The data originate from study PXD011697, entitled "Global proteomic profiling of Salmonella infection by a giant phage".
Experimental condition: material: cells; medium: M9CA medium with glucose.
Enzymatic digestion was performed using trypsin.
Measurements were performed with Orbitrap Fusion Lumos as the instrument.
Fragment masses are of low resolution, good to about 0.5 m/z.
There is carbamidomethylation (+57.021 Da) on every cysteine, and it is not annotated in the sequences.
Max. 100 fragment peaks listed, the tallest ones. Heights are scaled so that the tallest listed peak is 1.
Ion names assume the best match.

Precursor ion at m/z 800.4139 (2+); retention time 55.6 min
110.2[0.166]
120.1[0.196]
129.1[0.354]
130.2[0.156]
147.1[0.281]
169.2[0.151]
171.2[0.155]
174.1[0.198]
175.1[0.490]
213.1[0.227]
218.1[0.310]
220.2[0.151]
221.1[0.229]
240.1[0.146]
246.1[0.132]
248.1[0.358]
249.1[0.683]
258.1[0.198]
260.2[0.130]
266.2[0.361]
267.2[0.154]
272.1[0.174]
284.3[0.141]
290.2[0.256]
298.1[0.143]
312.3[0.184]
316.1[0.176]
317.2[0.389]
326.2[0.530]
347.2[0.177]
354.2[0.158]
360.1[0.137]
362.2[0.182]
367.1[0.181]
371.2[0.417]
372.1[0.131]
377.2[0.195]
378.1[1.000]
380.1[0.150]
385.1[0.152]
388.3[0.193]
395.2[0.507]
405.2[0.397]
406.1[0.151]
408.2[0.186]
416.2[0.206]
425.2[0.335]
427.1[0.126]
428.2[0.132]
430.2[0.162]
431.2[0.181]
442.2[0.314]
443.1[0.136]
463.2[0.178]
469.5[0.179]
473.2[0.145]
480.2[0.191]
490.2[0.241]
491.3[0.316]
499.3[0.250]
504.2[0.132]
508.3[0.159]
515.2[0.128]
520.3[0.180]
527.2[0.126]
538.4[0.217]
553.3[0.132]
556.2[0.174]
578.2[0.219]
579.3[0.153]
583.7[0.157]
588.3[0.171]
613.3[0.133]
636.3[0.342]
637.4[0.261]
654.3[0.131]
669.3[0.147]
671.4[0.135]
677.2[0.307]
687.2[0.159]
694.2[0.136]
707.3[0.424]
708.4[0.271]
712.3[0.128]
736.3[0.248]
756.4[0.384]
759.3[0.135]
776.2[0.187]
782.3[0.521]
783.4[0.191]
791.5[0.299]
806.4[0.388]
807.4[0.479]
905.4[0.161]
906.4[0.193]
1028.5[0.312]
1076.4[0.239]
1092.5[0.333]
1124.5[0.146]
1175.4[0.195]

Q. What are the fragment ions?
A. 147.1 = y1 +K, 218.1 = y2 +A, 317.2 = y3 +V, 416.2 = y4 +V, 515.2 = y5 +V, 1092.5 = y10, 266.2 = b2 +QH, 395.2 = b3 +E, 508.3 = b4 +L, 129.1 = y1-H2O, 248.1 = b2-H2O, 249.1 = b2-NH3, 377.2 = b3-H2O, 378.1 = b3-NH3, 490.2 = b4-H2O, 491.3 = b4-NH3, 588.3 = b5-NH3, 367.1 = a3, 480.2 = a4, 791.5 = prec-H2O(2+), 110.2 = imm H, 120.1 = imm F

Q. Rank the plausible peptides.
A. QHELPAM(ox)DFVVVAK (firm)